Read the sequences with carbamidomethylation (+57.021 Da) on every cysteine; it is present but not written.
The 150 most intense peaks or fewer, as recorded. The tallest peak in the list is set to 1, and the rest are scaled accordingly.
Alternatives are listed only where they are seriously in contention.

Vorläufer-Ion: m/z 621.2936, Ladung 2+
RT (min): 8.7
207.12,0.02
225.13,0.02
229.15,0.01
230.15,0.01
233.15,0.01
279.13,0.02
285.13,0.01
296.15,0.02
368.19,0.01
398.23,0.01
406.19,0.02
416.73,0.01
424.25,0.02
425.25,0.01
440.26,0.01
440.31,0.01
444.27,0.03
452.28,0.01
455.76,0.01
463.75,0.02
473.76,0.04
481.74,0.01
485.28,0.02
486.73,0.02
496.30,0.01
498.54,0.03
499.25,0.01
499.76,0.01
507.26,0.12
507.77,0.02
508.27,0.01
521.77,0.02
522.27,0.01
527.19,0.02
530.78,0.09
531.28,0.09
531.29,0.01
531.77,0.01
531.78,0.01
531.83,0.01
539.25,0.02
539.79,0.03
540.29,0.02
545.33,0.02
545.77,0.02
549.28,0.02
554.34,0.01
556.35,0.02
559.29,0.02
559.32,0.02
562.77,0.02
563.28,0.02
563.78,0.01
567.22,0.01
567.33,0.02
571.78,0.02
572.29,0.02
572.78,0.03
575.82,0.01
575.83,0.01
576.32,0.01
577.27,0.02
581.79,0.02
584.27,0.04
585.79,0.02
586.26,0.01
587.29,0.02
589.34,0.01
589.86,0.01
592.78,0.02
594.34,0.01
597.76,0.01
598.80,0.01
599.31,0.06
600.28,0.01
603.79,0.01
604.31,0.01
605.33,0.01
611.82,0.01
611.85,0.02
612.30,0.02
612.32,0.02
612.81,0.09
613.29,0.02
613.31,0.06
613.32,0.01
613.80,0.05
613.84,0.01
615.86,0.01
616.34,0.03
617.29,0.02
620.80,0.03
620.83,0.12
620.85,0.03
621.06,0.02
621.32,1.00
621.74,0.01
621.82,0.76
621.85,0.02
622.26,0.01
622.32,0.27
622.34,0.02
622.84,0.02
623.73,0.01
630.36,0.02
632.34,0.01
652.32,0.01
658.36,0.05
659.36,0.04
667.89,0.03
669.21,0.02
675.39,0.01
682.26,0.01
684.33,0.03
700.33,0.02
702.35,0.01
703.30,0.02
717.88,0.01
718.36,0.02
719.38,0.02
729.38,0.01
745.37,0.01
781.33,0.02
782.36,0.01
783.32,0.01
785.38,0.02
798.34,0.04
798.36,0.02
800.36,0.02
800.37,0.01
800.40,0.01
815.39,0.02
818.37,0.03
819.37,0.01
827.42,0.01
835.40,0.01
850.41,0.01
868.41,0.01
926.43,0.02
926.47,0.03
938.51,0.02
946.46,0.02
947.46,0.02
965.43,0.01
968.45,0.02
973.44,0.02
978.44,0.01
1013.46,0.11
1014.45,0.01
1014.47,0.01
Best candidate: VESKDVCKNY
Confidence in the match: 0.99
PTMs: only the fixed ones | Elemental formula: C52H84N14O19S | Precursor mass error: -2.5 ppm | Explained intensity: 15% | Bond coverage: 8 of 9 | Source protein: Albumin (ALB, P02768) | Taxon: Homo sapiens
Annotation: 229.15 -> b2 | 296.15 -> y2 | 406.19 -> y3-H2O | 424.25 -> y3 | 444.27 -> b4 | 473.76 -> b8 2+ | 507.26 -> y8 2+ | 530.78 -> b9 2+ | 559.32 -> b5 | 584.27 -> y4 | 612.30 -> precursor-H2O 2+ | 658.36 -> b6 | 798.34 -> y6 | 800.36 -> b7-H2O | 818.37 -> b7 | 819.37 -> b7 isotope | 926.47 -> y7 | 946.46 -> b8 | 1013.46 -> y8 | 1014.45 -> y8 isotope

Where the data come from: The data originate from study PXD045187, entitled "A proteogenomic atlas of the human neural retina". Biological source: Homo sapiens. Sample conditions: material: neural retina; clinical group: healthy (no visual impairment). Proteolysis: chymotrypsin. The data come from timsTOF Pro 2. Low-resolution MS/MS; allow 0.5 m/z on fragment masses.